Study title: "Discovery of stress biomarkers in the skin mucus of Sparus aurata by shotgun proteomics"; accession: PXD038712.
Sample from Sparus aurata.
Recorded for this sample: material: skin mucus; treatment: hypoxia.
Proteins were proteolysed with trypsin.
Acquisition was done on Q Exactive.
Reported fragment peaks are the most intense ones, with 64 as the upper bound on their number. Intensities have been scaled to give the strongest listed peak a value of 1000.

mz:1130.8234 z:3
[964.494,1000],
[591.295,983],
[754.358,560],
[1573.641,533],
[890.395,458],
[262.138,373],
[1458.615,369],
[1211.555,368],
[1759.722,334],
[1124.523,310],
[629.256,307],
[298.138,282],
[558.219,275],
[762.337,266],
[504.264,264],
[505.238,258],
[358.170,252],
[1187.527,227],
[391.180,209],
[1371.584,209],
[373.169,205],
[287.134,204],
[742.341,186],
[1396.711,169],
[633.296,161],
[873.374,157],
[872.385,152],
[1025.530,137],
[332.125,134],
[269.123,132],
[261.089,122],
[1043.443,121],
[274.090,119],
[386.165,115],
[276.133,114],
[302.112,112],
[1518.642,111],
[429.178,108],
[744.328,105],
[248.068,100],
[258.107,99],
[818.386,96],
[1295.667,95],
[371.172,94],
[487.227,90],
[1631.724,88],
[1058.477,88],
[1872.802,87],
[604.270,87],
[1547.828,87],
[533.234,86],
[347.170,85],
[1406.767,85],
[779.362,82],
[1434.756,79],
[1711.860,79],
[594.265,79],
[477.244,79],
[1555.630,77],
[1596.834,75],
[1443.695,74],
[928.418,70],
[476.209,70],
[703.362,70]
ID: ASQAFQEQPAEMEALWDSC[+57.0215]SC[+57.0215]P[+15.9949]LFSLEDK (confidence 0.99)
PTMs: carbamidomethylation on C19, carbamidomethylation on C21 and oxidation on P22 | Monoisotopic mass: 3389.4526 Da | Precursor error: -1.3 ppm | From protein: Dipeptidyl peptidase 3 (DPP3, A0A671VIP8) | Protein positions: 129-157 | Species: Sparus aurata | Neutral mass: 3389.448 Da
Identified fragments:
ion	m/z
int(SC[+57.0215])	248.068
int(QE)	258.107
int(EM)	261.089
y2	262.138
b3-H2O	269.123
int(FQ)	276.133
b3	287.134
int(PAE)	298.138
int(WD)	302.112
int(AEM)	332.125
int(QAF)	347.170
b4	358.170
y3-H2O	373.169
int(QEQ)	386.165
y3	391.180
int(PAEM)	429.178
int(AFQE)	476.209
a5	477.244
b5-H2O	487.227
y4	504.264
b5	505.238
int(FQEQ)	533.234
int(PAEME)	558.219
y5	591.295
int(PAEMEA)	629.256
b6	633.296
int(P[+15.9949]LFSLE)	703.362
b7-H2O	744.328
b7	762.337
b8-H2O	872.385
b8-NH3	873.374
b8	890.395
y8	964.494
b10	1058.477
y9	1124.523
b11	1187.527
y10	1211.555
y11	1371.584
y12	1458.615
b14	1518.642
y13-H2O	1555.630
y13	1573.641
b15	1631.724
y14	1759.722
y15	1872.802